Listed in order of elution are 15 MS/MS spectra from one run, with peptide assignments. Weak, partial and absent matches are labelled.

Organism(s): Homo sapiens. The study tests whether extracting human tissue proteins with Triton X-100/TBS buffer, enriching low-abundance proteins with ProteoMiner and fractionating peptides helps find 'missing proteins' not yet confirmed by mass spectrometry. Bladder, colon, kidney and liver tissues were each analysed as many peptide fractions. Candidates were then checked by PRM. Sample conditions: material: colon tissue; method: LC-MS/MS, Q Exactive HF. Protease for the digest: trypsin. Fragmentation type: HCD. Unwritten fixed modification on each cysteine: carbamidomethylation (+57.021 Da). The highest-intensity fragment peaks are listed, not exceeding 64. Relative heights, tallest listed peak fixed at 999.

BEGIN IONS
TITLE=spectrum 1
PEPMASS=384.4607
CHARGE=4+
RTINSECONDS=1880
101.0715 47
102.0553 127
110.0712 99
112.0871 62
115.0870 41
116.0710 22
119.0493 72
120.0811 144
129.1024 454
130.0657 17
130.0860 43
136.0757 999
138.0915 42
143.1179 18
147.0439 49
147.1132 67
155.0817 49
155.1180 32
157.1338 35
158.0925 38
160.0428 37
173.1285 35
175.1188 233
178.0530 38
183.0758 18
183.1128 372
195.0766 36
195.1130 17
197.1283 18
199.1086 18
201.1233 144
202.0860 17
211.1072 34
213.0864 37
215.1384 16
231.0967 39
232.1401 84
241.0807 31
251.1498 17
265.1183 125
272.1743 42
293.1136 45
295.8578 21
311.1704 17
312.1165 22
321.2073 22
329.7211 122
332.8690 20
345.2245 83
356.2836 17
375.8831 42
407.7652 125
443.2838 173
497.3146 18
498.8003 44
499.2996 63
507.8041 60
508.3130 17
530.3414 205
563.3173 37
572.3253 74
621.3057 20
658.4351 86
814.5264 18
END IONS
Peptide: EVYEEAGVKGKLGR
Estimated confidence: confident
Also possible: none close
Formula: C67H111N19O22
Precursor mass error: -0.9 ppm
Measured neutral mass: 1533.814 Da
Fragment annotation: 136.08 is immonium Y | 175.12 is y1 | 530.34 is y5 | 443.28 is y9²⁺ | 201.12 is a2 | 102.06 is a1 | 407.77 is y8²⁺ | 265.12 is YE-CO internal | 329.72 is y6²⁺ | 658.44 is y6 | 232.14 is y2 | 345.22 is y3 | 572.33 is y11²⁺ | 112.09 is immonium R-NH3 | 507.80 is y10²⁺ | 293.11 is YE internal | 498.80 is y10-H2O²⁺ | 158.09 is y1-NH3 | 563.32 is y11-H2O²⁺ | 211.11 is b2-H2O | 321.21 is y6-NH3²⁺ | 295.86 is y9³⁺ | 814.53 is y8

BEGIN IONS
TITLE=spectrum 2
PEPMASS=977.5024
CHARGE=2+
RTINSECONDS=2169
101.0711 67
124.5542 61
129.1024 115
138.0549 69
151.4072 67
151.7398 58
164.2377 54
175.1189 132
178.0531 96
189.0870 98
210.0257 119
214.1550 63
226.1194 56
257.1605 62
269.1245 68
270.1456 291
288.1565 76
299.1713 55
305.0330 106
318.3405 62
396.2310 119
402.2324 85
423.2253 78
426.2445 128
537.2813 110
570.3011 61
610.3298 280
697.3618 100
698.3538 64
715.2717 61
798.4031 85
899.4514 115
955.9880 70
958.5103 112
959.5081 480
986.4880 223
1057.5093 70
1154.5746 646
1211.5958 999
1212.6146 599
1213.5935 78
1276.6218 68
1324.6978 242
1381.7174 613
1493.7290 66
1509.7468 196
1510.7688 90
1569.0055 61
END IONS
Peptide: TSVR[Deamidated]QGLGPASTTSPSPGPR
Estimated confidence: confident
Also possible: none close
Formula: C81H136N26O30
Precursor mass error: -0.7 ppm
Measured neutral mass: 1952.990 Da
Fragment annotation: 1211.60 is y13 | 1154.57 is y12 | 1381.72 is y15 | 270.15 is b3-H2O | 610.33 is y6 | 1324.70 is y14 | 986.49 is y10 | 1509.75 is y16 | 175.12 is y1 | 426.24 is y4 | 899.45 is y9 | 697.36 is y7 | 189.09 is b2 | 1510.77 is b16-H2O | 798.40 is y8 | 288.16 is b3 | 1057.51 is y11 | 101.07 is immonium Q | 257.16 is VR[Deamidated] internal | 226.12 is GPA internal | 299.17 is QGL internal

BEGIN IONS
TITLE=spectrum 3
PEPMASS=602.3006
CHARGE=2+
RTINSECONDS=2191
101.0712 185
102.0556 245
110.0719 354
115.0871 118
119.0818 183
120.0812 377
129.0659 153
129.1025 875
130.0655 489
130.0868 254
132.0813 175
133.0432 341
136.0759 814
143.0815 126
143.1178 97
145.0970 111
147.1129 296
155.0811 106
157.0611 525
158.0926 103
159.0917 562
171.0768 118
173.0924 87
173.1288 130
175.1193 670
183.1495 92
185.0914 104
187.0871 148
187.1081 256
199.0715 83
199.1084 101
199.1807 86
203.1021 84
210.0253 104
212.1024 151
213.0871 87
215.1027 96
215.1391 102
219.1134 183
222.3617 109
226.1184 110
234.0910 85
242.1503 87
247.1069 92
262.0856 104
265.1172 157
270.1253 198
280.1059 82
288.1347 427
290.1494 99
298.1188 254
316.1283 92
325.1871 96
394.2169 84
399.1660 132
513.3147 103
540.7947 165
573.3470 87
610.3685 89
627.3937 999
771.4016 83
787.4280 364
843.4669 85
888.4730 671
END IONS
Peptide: EWTCPNLKR
Estimated confidence: confident
Also possible: none close
Formula: C52H82N16O15S
Precursor mass error: +0.0 ppm
Measured neutral mass: 1202.587 Da
Fragment annotation: 627.39 is y5 | 888.47 is y7 | 175.12 is y1 | 159.09 is immonium W | 288.13 is a2 | 787.43 is y6 | 133.04 is immonium C(cam) | 298.12 is b2-H2O | 102.06 is a1 | 399.17 is b3-H2O | 158.09 is y1-NH3 | 513.31 is y4-NH3 | 325.19 is PNL internal | 316.13 is b2 | 610.37 is y5-NH3 | 394.22 is y6²⁺

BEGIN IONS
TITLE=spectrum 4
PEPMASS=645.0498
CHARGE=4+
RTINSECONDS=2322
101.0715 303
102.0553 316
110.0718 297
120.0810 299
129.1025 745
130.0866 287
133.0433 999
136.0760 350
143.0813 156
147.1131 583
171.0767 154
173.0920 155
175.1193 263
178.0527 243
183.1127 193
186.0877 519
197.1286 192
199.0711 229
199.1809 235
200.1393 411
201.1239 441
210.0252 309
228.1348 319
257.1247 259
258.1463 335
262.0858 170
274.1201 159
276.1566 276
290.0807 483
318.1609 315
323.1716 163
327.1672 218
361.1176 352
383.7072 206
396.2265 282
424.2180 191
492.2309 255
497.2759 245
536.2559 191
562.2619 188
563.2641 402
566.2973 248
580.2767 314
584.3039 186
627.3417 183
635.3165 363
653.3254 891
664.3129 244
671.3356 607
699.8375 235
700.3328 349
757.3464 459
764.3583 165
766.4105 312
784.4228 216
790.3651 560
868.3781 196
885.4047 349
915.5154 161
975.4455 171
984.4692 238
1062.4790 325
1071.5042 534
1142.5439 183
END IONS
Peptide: [Acetyl]-M[Oxidation]VAAATSSLCEAANASVQGHASEEK
Estimated confidence: fairly confident
Also possible: none close
Formula: C103H169N31O42S2
Precursor mass error: +8.5 ppm
Measured neutral mass: 2576.170 Da
Fragment annotation: 133.04 is immonium C(cam) | 129.10 is y1-H2O | 147.11 is y1 | 1071.50 is y10 | 757.35 is y7 | 563.26 is y5 | 361.12 is CEA internal | 885.40 is y8 | 700.33 is y6 | 258.15 is y2-H2O | 102.06 is immonium E | 101.07 is immonium Q | 110.07 is immonium H | 130.09 is y1-NH3 | 276.16 is y2 | 257.12 is AAN internal | 492.23 is y4 | 664.31 is y13²⁺ | 984.47 is y9 | 699.84 is y14²⁺ | 868.38 is y8-NH3 | 536.26 is y10²⁺ | 1142.54 is y11 | 764.36 is y15²⁺

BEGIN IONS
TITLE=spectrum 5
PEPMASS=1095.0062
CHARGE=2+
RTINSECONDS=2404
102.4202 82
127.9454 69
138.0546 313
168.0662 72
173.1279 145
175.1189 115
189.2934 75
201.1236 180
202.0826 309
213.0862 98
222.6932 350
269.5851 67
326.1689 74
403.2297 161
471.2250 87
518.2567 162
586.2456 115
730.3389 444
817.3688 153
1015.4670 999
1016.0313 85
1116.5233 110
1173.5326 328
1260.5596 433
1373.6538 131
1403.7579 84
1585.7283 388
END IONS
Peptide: SLSNSNPDISGTPTSPDDEVR as its M+1 isotope
Estimated confidence: fairly confident
Also possible: none close
Formula: C88H142N26O39
Measured neutral mass: 2187.998 Da (M+1 peak)
Fragment annotation: 1015.47 is b10 | 730.34 is y6 | 1260.56 is y12 | 1585.73 is y15 | 1173.53 is b12 | 202.08 is SN internal | 201.12 is b2 | 518.26 is y4 | 403.23 is y3 | 817.37 is y7 | 173.13 is a2 | 1373.65 is y13 | 175.12 is y1 | 586.25 is b6-NH3 | 1116.52 is y10 | 213.09 is PD internal | 471.23 is b5-H2O | 326.17 is PDI internal

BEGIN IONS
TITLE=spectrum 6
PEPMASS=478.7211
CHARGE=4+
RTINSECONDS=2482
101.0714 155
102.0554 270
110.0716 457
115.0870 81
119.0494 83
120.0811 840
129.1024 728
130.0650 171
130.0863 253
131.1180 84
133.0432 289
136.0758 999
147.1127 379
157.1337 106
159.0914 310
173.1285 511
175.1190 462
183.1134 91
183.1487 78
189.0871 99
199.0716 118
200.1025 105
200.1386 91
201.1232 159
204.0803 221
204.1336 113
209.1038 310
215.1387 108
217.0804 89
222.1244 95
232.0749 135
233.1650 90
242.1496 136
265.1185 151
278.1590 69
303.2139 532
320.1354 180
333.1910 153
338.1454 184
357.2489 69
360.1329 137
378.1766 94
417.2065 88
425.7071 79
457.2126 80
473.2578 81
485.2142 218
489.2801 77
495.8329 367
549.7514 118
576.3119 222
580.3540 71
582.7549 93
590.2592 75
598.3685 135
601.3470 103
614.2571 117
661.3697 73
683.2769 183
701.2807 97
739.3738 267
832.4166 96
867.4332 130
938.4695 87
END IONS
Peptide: HAEFESLCAQYSADKR
Estimated confidence: confident
Also possible: none close
Formula: C81H122N24O28S
Precursor mass error: -1.5 ppm
Measured neutral mass: 1910.855 Da
Fragment annotation: 136.08 is immonium Y | 120.08 is immonium F | 303.21 is y2 | 173.13 is SL-CO internal | 175.12 is y1 | 110.07 is immonium H | 209.10 is b2 | 133.04 is immonium C(cam) | 102.06 is immonium E | 739.37 is y6 | 576.31 is y5 | 204.08 is CA-CO internal | 485.21 is b4 | 338.15 is b3 | 683.28 is b6-H2O | 320.14 is b3-H2O | 201.12 is SL internal | 101.07 is immonium Q | 360.13 is CAQ internal | 232.07 is CA internal | 867.43 is y7 | 549.75 is y9²⁺ | 199.07 is ES-H2O internal | 614.26 is b5 | 200.10 is AQ internal | 189.09 is ES-CO internal | 183.11 is SL-H2O internal | 217.08 is ES internal | 938.47 is y8 | 425.71 is y7-NH3²⁺ | 489.28 is y4

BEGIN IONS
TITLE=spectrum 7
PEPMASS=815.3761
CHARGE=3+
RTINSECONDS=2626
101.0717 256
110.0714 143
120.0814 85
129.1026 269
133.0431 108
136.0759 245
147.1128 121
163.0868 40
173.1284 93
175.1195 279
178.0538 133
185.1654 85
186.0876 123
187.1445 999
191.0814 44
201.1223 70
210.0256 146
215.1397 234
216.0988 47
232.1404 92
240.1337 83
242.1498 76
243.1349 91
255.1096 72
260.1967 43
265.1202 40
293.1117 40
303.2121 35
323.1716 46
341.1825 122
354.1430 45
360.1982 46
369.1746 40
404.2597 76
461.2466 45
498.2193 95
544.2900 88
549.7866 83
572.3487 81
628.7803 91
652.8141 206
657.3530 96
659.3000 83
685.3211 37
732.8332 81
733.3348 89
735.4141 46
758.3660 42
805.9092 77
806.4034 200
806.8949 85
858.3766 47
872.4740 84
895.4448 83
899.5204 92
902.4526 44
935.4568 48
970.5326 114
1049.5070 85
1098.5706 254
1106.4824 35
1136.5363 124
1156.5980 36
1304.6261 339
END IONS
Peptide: TIQ[Deamidated]GSIEYSCPASNECEITKR
Estimated confidence: tentative
Also possible: TIQGSIEYSCPASNECEITKR as its M+1 isotope (doubtful)
Measured neutral mass: 2443.106 Da
Fragment annotation under the best match: 187.14 is a2 | 1304.63 is y11 | 175.12 is y1 | 136.08 is immonium Y | 215.14 is b2 | 652.81 is y11²⁺ | 806.40 is y6 | 1136.54 is y9 | 133.04 is immonium C(cam) | 173.13 is SI-CO internal | 243.13 is IQ[Deamidated] internal | 733.33 is y12²⁺ M+1 | 1049.51 is y8 | 732.83 is y12²⁺ | 404.26 is y3 | 201.12 is SI internal | 935.46 is y7 | 293.11 is EY internal | 265.12 is EY-CO internal | 303.21 is y2 | 1106.48 is y19-H2O²⁺

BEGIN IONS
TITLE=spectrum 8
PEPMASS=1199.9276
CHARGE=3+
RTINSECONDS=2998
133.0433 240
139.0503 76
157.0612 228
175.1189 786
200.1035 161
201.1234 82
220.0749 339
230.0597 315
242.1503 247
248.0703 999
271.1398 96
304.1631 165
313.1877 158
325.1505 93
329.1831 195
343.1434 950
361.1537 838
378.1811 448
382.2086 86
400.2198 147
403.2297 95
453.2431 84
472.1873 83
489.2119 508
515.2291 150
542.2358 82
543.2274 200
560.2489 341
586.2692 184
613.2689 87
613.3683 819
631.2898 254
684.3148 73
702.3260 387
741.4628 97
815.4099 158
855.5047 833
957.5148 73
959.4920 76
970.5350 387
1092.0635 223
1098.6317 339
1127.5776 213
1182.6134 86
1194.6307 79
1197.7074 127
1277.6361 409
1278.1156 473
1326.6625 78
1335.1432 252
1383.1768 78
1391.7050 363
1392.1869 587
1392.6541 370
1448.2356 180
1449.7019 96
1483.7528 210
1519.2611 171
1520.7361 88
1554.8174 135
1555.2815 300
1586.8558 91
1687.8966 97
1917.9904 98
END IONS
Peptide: CSLQAAAILDANDAHQTETSSSQVKDNKPLVER as its M+1 isotope
Estimated confidence: fairly confident
Also possible: none close
Formula: C148H246N46O56S
Measured neutral mass: 3596.761 Da (M+1 peak)
Fragment annotation: 248.07 is b2 | 343.14 is b3-H2O | 361.15 is b3 | 855.50 is y7 | 613.37 is y5 | 175.12 is y1 | 489.21 is b4 | 1277.64 is y23²⁺ | 970.54 is y8 | 702.33 is b7 | 1391.71 is y25²⁺ | 560.25 is b5 | 220.07 is a2 | 1098.63 is y9 | 230.06 is b2-H2O | 631.29 is b6 | 1335.14 is y24²⁺ | 242.15 is LQ internal | 133.04 is a1 | 1092.06 is y19²⁺ | 1127.58 is y20²⁺ | 1483.75 is y27²⁺ | 543.23 is b5-NH3 | 329.18 is SLQ internal | 1448.24 is y26²⁺ | 1519.26 is y28²⁺ | 304.16 is y2 | 200.10 is QA internal | 313.19 is LQA internal | 815.41 is b8 | 400.22 is SLQA internal | 1197.71 is y10 | 1917.99 is y17 | 741.46 is y6 | 1687.90 is y15 | 271.14 is QAA internal | 403.23 is y3 | 1586.86 is y14 | 613.27 is b6-H2O | 472.19 is b4-NH3 | 542.24 is b5-H2O | 201.12 is SL internal | 1383.18 is y25-NH3²⁺ | 959.49 is y17²⁺ | 684.31 is b7-H2O

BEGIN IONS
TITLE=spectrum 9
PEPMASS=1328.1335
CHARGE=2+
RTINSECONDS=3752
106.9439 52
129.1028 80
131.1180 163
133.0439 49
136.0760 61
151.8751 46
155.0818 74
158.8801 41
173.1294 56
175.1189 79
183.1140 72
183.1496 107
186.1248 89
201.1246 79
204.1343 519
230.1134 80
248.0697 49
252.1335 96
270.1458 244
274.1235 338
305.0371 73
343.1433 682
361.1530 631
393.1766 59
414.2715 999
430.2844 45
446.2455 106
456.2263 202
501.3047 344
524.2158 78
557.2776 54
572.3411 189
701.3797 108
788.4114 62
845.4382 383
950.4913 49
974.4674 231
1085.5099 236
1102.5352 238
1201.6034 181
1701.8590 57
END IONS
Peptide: ICSIYTQSGENSLVQEGSEASPIGK as its M+1 isotope
Estimated confidence: leaning
Also possible: ICSIYTQSGEN[Deamidated]SLVQEGSEASPIGK (doubtful); ICSIYTQ[Deamidated]SGENSLVQEGSEASPIGK (doubtful)
Measured neutral mass: 2654.252 Da (M+1 peak)
Fragment annotation under the best match: 414.27 is y4 | 343.14 is b3-H2O | 361.15 is b3 | 204.13 is y2 | 845.44 is y9 | 501.30 is y5 | 274.12 is b2 | 1102.54 is y11 | 1085.51 is y11-NH3 | 974.47 is y10 | 456.23 is b4-H2O | 572.34 is y6 | 1201.60 is y12 | 701.38 is y7 | 186.12 is y2-H2O | 230.11 is TQ internal | 129.10 is y1-H2O | 201.12 is SI internal | 524.22 is CSIY internal | 183.11 is SI-H2O internal | 788.41 is y8 | 136.08 is immonium Y | 393.18 is YTQ internal | 1701.86 is y17 | 173.13 is SI-CO internal | 133.04 is immonium C(cam) | 248.07 is CS internal

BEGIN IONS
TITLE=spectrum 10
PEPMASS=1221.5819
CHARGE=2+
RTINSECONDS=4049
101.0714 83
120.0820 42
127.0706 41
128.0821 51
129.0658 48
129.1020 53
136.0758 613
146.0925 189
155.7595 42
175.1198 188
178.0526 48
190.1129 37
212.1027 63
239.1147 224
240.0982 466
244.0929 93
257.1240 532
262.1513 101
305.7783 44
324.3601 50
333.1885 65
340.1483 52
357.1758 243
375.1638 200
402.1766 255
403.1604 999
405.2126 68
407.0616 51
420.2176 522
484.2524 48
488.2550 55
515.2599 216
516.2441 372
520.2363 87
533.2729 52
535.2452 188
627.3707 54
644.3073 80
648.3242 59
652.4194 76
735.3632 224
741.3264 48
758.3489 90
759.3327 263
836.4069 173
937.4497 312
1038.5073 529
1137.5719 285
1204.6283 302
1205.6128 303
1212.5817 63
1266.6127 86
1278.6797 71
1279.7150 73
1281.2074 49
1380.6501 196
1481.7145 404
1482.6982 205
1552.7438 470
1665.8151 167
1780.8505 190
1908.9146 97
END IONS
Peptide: QQYLQDLATNEVTTTSLDSASR as its M+1 isotope
Estimated confidence: fairly confident
Also possible: QQYLQ[Deamidated]DLATNEVTTTSLDSASR (doubtful)
Formula: C101H165N29O41
Measured neutral mass: 2441.149 Da (M+1 peak)
Fragment annotation under the best match: 403.16 is b3-NH3 | 136.08 is immonium Y | 257.12 is b2 | 1038.51 is y10 | 420.22 is y4 | 1552.74 is y15 | 240.10 is b2-NH3 | 1481.71 is y14 | 516.24 is b4-NH3 | 937.45 is y9 | 1137.57 is y11 | 759.33 is b6-NH3 | 402.18 is b3-H2O | 357.18 is LQD internal | 735.36 is y7 | 239.11 is b2-H2O | 515.26 is b4-H2O | 1380.65 is y13 | 1780.85 is y17 | 175.12 is y1 | 535.25 is y5 | 836.41 is y8 | 1665.82 is y16 | 262.15 is y2 | 1908.91 is y18 | 244.09 is QD internal | 758.35 is b6-H2O | 520.24 is YLQD internal | 1266.61 is y12 | 101.07 is a1 | 644.31 is b5-NH3 | 405.21 is QYL internal | 333.19 is y3 | 1212.58 is p-NH3²⁺ | 648.32 is y6 | 533.27 is b4

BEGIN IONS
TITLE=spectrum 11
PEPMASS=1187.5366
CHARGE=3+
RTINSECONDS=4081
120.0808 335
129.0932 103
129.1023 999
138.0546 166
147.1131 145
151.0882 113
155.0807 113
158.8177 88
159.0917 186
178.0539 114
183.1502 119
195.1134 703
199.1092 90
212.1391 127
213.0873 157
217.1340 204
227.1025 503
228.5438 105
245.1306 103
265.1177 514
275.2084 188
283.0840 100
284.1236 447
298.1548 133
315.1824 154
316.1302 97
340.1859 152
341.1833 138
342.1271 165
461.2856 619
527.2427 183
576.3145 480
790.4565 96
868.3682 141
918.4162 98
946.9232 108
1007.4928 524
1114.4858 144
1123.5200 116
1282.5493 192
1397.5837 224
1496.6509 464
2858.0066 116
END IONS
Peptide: [Carbamyl]-M[Oxidation]KSEPDKADPFSFEGPEIVDCDGCTIDWKK
Estimated confidence: fairly confident
Also possible: none close
Formula: C153H230N38O54S3
Precursor mass error: +8.4 ppm
Measured neutral mass: 3559.588 Da
Fragment annotation: 129.10 is y1-H2O | 461.29 is y3 | 1007.49 is y8 | 576.31 is y4 | 1496.65 is y12 | 284.12 is ADP internal | 120.08 is immonium F | 1397.58 is y11 | 1282.55 is y10 | 275.21 is y2 | 159.09 is immonium W | 527.24 is PDKAD internal | 342.13 is EPD internal | 340.19 is PEI internal | 147.11 is y1 | 341.18 is PDK internal | 946.92 is y16²⁺ | 918.42 is y15²⁺ | 790.46 is y6

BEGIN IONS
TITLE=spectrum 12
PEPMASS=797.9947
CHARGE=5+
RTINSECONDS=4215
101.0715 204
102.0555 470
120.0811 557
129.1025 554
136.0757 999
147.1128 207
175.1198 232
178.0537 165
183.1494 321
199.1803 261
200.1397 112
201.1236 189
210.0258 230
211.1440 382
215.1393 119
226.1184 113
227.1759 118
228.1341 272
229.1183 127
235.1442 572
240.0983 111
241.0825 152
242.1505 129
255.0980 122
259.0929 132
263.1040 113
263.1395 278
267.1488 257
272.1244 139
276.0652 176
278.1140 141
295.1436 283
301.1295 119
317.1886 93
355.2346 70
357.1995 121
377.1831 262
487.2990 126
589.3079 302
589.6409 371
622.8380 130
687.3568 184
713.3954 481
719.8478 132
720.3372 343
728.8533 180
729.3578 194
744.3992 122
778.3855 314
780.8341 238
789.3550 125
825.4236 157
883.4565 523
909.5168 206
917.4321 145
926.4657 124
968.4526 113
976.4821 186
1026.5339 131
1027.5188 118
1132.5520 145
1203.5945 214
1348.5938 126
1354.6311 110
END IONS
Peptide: VYNLDFNPPHVHGIDDVTGEPLVQQEDDKPEAVAAR as its M+1 isotope
Estimated confidence: fairly confident
Also possible: none close
Formula: C175H266N48O59
Measured neutral mass: 3984.937 Da (M+1 peak)
Fragment annotation: 136.08 is immonium Y | 235.14 is a2 | 120.08 is immonium F | 883.46 is y16²⁺ | 713.40 is y7 | 102.06 is immonium E | 211.14 is PL internal | 589.64 is y16³⁺ M+1 | 720.34 is y13-NH3²⁺ | 183.15 is PL-CO internal | 778.39 is y14²⁺ | 589.31 is y16³⁺ | 263.14 is b2 | 228.13 is NL internal | 377.18 is b3 | 175.12 is y1 | 1203.59 is y33³⁺ | 101.07 is immonium Q | 729.36 is y13²⁺ M+1 | 201.12 is VT internal | 976.48 is y18²⁺ | 728.85 is y13²⁺ | 917.43 is b16²⁺ | 278.11 is YN internal | 719.85 is y13-H2O²⁺ | 242.15 is AVA internal | 229.12 is LD internal | 487.30 is y5 | 357.20 is y7²⁺ | 263.10 is DF internal | 200.14 is NL-CO internal | 317.19 is y3

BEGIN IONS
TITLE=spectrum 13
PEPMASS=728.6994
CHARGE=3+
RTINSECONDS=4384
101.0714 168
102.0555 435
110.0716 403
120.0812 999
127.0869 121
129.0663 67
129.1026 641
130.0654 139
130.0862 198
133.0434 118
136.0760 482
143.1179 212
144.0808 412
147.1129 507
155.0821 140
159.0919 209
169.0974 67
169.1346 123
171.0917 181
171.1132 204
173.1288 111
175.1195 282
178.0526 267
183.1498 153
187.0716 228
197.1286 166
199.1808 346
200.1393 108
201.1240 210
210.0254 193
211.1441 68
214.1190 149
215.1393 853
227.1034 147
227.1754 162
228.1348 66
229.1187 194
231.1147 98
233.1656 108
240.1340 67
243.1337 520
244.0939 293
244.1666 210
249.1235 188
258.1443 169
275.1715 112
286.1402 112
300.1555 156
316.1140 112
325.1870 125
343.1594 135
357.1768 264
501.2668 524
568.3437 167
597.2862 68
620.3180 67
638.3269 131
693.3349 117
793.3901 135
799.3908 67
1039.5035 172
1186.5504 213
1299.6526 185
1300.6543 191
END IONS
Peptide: IEGEVNEILFCQLHPEQK as its M+1 isotope
Estimated confidence: fairly confident
Also possible: none close
Formula: C96H151N25O31S
Measured neutral mass: 2183.076 Da (M+1 peak)
Fragment annotation: 120.08 is immonium F | 215.14 is a2 | 129.10 is y1-H2O | 501.27 is y4 | 243.13 is b2 | 147.11 is y1 | 102.06 is immonium E | 110.07 is immonium H | 357.18 is NEI internal | 130.09 is y1-NH3 | 1300.65 is y10 M+1 | 1299.65 is y10 | 1039.50 is y8 | 258.14 is y2-NH3 | 101.07 is immonium Q | 300.16 is b3 | 343.16 is EVN internal | 638.33 is y5 | 133.04 is immonium C(cam) | 316.11 is EGE internal | 286.14 is GEV internal | 275.17 is y2 | 620.32 is y5-H2O

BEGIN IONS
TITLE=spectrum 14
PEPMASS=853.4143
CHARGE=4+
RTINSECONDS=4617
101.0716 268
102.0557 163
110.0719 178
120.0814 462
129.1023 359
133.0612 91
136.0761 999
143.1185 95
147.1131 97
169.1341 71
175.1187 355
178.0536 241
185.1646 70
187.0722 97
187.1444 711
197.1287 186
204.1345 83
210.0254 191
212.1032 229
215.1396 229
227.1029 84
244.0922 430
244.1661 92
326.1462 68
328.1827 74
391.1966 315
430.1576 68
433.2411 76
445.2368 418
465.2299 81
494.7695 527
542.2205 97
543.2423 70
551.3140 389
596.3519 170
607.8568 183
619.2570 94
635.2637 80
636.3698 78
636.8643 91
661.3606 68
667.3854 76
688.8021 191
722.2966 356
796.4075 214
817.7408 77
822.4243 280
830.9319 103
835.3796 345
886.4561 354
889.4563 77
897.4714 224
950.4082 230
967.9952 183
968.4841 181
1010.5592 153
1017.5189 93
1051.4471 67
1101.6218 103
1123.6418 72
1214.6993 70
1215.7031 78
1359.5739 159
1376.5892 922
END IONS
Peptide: NGRHPVIDVLLGEQDQYVPNNTDLSEDSER as its M+1 isotope
Estimated confidence: fairly confident
Also possible: none close
Formula: C143H225N43O54
Measured neutral mass: 3409.628 Da (M+1 peak)
Fragment annotation: 136.08 is immonium Y | 1376.59 is y12 | 494.77 is b9²⁺ | 244.09 is QD internal | 445.24 is b8²⁺ | 551.31 is b10²⁺ | 722.30 is y6 | 175.12 is y1 | 886.46 is b16²⁺ | 835.38 is y7 | 391.20 is y3 | 822.42 is b15²⁺ | 101.07 is immonium Q | 950.41 is y8 | 212.10 is PN internal | 688.80 is y12²⁺ | 197.13 is PV internal | 607.86 is b11²⁺ | 968.00 is b17²⁺ | 110.07 is immonium H | 102.06 is immonium E | 1359.57 is y12-NH3 | 1101.62 is b10 | 187.07 is GE internal | 542.22 is PNNTD internal | 1017.52 is b18²⁺ | 465.23 is b4 | 635.26 is y5 | 636.37 is b12²⁺ | 1215.70 is b11 M+1 | 889.46 is b8 | 169.13 is PV-CO internal | 1214.70 is b11 | 661.36 is b6 | 326.15 is PNN internal | 430.16 is GEQD internal | 1051.45 is y9

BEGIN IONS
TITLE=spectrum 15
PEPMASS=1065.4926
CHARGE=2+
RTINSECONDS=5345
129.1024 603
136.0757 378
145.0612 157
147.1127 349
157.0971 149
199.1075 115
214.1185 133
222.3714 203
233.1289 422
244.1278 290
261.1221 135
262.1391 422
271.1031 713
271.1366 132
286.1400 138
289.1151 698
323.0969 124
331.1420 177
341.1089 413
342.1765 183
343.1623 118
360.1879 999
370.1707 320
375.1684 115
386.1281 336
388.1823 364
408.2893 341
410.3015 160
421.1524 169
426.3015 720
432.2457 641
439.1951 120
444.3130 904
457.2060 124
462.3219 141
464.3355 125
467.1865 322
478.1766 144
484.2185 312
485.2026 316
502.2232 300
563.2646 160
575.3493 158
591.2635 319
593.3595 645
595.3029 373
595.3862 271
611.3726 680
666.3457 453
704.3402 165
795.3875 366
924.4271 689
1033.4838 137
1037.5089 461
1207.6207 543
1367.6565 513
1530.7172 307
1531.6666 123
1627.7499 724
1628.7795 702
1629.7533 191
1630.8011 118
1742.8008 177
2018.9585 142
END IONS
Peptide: SGSGVNPYCGLIEEAYGLDK as its M+1 isotope
Estimated confidence: leaning
Also possible: SGSGVN[Deamidated]PYCGLIEEAYGLDK (doubtful)
Measured neutral mass: 2128.971 Da (M+1 peak)
Fragment annotation under the best match: 360.19 is a5 | 1627.75 is y14 | 271.10 is b4-H2O | 289.12 is b4 | 924.43 is y8 | 432.25 is y4 | 129.10 is y1-H2O | 1207.62 is y11 | 1367.66 is y12 | 1037.51 is y9 | 666.35 is y6 | 233.13 is PY-CO internal | 262.14 is y2 | 136.08 is immonium Y | 595.30 is y5 | 795.39 is y7 | 388.18 is b5 | 147.11 is y1 | 370.17 is b5-H2O | 591.26 is PYCGL internal | 485.20 is b6-NH3 | 484.22 is b6-H2O | 1530.72 is y13 | 502.22 is b6 | 244.13 is y2-H2O | 331.14 is CGL internal | 421.15 is PYC internal | 704.34 is PYCGLI internal | 145.06 is b2 | 157.10 is GV internal | 478.18 is PYCG internal | 286.14 is GLD internal | 261.12 is PY internal | 214.12 is VN internal | 375.17 is NPY internal